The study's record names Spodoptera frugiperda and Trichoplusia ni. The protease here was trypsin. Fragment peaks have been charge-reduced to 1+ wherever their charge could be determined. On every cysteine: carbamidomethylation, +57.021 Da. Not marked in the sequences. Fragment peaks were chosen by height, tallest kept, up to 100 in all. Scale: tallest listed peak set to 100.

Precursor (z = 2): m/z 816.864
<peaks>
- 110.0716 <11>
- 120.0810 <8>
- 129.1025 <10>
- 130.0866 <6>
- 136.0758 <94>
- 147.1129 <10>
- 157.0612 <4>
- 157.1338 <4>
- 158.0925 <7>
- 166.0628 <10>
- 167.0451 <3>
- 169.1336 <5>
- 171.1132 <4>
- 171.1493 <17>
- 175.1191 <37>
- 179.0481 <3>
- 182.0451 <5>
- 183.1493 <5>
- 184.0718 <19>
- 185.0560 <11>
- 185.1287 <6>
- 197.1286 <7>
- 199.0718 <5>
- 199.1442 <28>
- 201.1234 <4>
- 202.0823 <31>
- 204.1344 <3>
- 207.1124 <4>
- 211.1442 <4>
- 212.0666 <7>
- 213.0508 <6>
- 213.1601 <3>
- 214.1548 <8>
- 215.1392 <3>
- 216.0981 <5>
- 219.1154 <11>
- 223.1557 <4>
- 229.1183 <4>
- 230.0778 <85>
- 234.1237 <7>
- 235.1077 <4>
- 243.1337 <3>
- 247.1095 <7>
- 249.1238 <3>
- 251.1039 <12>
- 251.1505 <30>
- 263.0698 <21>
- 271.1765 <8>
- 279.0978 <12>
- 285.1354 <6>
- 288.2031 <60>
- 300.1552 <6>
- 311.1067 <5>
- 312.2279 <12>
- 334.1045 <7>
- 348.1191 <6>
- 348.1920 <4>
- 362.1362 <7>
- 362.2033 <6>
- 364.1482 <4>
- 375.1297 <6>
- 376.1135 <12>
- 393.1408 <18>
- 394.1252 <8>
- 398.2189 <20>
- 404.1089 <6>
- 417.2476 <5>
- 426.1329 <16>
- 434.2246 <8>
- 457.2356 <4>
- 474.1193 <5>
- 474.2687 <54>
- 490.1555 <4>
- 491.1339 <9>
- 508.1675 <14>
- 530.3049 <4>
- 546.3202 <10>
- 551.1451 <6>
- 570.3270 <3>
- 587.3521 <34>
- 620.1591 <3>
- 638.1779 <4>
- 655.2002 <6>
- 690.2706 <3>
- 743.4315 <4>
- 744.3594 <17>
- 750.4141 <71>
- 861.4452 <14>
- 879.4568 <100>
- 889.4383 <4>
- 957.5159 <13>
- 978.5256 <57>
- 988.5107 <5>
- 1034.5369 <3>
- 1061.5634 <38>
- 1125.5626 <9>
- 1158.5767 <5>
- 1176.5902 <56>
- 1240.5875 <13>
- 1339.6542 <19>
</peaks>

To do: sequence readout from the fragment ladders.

The uncharged mass of the precursor at m/z 816.864 (2+) is 1631.713 Da.

y ions read from the C-terminal end; the starting point is water plus a proton (19.018):
y1 175.1191: +156.1013 = R
y2 288.2031: +113.0840 = L/I
y3 417.2476: +129.0445 = E
y4 474.2687: +57.0211 = G
y5 587.3521: +113.0834 = L/I
y6 750.4141: +163.0620 = Y
y7 879.4568: +129.0427 = E
y8 978.5256: +99.0688 = V
y9 1125.5626: +147.0370 = M(+15.99)
y10 1240.5875: +115.0249 = D
Delta mass, final y ion to intact peptide (MH+): 392.13 = a gap (residues unknown)

b series, reading in from the N-terminus, initial value a proton (1.007):
b2 230.0778: +229.0705 = a gap that may be D + N (this step gives no order)
b3 393.1408: +163.0630 = Y
b4 508.1675: +115.0267 = D
b5 655.2002: +147.0327 = M(+15.99)

What the steps support is [gap 229.0705]YDM[Oxidation]VEYLGELR; they leave the rest open. Mass does not tell L from I, so L stands for either.

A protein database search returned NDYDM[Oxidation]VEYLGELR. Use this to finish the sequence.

ND accounts for the 229.0705 gap (calc. 229.070).
The peptide's calculated mass is 1631.714 Da.

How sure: high
Peaks accounted for: y1 (175.12) | y2 (288.20) | y3 (417.25) | y4 (474.27) | y5 (587.35) | y6 (750.41) | y7 (879.46) | y8 (978.53) | y9 (1125.56) | y10 (1240.59) | b2 (230.08) | b3 (393.14) | b4 (508.17) | b5 (655.20) | y1-NH3 (158.09) | y2-NH3 (271.18) | y5-NH3 (570.33) | y7-H2O (861.45) | y9-CH4SO (1061.56) | y10-CH4SO (1176.59) | y11-CH4SO (1339.65) | b2-H2O (212.07) | b2-NH3 (213.05) | b3-H2O (375.13) | b3-NH3 (376.11) | b4-H2O (490.16) | b5-NH3 (638.18) | b6-CH4SO (690.27) | a2 (202.08) | internal-LG (171.11) | internal-VE-CO (201.12) | internal-EL-CO (215.14) | internal-M[Oxidation]V-CO (219.12) | internal-VE (229.12) | internal-EL (243.13) | internal-M[Oxidation]V (247.11) | internal-DY-CO (251.10) | internal-DM[Oxidation] (263.07) | internal-DY (279.10) | internal-LGE (300.16) | internal-DM[Oxidation]V (362.14) | internal-DYD (394.13) | internal-YDM[Oxidation] (426.13) | imm. Y (136.08)